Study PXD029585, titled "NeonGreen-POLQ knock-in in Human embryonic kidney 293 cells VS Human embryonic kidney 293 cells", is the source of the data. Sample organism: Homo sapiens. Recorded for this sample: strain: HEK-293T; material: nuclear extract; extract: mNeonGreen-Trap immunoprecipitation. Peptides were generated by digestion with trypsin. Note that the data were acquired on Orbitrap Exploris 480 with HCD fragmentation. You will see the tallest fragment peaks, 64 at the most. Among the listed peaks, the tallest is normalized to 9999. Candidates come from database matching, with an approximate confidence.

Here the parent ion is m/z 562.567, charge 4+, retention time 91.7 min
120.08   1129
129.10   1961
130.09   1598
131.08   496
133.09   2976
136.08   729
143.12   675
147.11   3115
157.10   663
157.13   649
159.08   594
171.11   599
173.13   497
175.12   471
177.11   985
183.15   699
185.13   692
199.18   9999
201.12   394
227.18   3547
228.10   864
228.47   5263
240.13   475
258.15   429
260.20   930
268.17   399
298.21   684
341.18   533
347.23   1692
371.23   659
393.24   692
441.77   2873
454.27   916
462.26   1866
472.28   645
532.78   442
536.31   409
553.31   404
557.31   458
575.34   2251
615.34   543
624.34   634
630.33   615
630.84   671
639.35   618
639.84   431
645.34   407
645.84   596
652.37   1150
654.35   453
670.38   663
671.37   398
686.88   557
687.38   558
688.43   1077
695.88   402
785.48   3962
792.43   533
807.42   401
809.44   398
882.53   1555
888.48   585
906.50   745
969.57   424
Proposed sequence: no confident match
Neutral mass: 2246.239 Da